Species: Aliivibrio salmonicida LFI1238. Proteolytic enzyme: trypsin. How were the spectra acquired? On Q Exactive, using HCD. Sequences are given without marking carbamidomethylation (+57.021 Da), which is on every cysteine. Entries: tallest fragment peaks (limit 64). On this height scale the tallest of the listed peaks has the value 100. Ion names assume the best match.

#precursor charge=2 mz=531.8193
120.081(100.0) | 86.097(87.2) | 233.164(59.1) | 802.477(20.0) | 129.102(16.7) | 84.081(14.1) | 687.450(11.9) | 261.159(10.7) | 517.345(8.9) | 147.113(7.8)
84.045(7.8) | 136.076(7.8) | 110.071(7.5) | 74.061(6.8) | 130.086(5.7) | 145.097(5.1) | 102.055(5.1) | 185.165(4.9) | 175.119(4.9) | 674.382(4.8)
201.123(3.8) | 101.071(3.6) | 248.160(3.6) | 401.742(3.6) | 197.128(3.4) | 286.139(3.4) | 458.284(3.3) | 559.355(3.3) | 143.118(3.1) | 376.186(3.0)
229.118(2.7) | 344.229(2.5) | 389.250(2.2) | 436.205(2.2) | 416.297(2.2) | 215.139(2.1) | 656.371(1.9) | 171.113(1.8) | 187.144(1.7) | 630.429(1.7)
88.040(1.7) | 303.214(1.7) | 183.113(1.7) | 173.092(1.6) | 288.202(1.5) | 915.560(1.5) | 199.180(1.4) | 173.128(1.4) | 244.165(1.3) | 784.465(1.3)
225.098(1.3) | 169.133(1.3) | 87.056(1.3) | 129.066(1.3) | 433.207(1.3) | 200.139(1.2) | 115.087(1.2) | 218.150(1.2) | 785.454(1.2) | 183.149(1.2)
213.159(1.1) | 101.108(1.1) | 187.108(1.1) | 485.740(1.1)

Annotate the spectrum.
147.11: y1 +K
303.21: y2 +R
416.30: y3 +I
517.35: y4 +T
630.43: y5 +L
687.45: y6 +G
344.23: y6++
802.48: y7 +D
401.74: y7++
915.56: y8 +L
458.28: y8++
261.16: b2 +FL
376.19: b3 +D
433.21: b4 +G
129.10: y1-H2O
130.09: y1-NH3
784.47: y7-H2O
785.45: y7-NH3
233.16: a2
143.12: int. GL-CO
171.11: int. GL
187.14: int. LT-CO
197.13: int. LT-H2O
201.12: int. LD-CO
215.14: int. LT
229.12: int. LD
286.14: int. LDG
74.06: imm. T
84.08: imm. K-NH3
86.10: imm. L/I
88.04: imm. D
101.11: imm. K
120.08: imm. F

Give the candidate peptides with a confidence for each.
FLDGLTIRK
Confidence in the match: 99%

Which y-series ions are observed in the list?
y1, y2, y3, y4, y5, y6, y7 and y8.

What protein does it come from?
Leucine--tRNA ligase (leuS, B6EIN2), residues 836 to 844.

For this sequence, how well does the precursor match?
Computed m/z 531.8189, giving +0.7 ppm error.